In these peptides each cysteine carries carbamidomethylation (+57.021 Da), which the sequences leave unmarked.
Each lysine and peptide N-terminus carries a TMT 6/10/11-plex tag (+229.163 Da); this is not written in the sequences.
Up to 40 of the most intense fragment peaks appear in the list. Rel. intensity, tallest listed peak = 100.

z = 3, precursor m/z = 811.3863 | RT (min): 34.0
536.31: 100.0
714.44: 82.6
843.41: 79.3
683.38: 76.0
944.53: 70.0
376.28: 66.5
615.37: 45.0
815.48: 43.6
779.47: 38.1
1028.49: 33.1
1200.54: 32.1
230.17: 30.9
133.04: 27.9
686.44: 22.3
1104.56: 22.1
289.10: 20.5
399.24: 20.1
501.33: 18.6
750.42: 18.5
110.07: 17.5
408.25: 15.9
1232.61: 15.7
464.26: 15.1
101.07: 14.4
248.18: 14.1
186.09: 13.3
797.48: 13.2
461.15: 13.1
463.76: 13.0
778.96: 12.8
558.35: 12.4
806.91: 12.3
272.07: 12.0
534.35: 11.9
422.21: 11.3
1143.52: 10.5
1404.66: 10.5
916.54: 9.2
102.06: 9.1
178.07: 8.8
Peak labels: 376.28: y1 +K | 536.31: y2 +C | 683.38: y3 +F | 843.41: y4 +C | 422.21: y4++ | 1028.49: y6 +GQ | 1143.52: y7 +N[Deamidated] | 1200.54: y8 +G | 501.33: b3 +GTL | 558.35: b4 +G | 615.37: b5 +G | 714.44: b6 +V | 815.48: b7 +T | 944.53: b8 +E | 1104.56: b9 +C | 1232.61: b10 +Q | 1404.66: b12 +GN[Deamidated] | 797.48: b7-H2O | 686.44: a6 | 916.54: a8 | 186.09: int QG | 289.10: int CQ | 461.15: int CQGN[Deamidated] | 101.07: immonium Q | 102.06: immonium E | 133.04: immonium C(cam) | 230.17: intact tag
What it could be:
1. GTLGGVTECQGN[Deamidated]GQCFCK (prob. 0.99)
Modified residues: deamidation on N12
Formula: C94[13C]8H164N26[15N]2O34S3
Monoisotopic mass: 2431.1336 Da
Matched intensity: 81%
Backbone bonds with an ion: 14 of 17
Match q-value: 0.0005
Source protein: Laminin subunit alpha-5 (Lama5, F1MAN8)
Organism: Rattus norvegicus

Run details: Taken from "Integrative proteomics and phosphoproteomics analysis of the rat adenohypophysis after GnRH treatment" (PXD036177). Species sampled: Rattus norvegicus. Sample details: material: adenohypophysis; multiplexed conditions: negative control and GnRH (gonadorelin) treated. Proteolytic enzyme: trypsin. The spectra come from Q Exactive HF, and fragmentation was by HCD.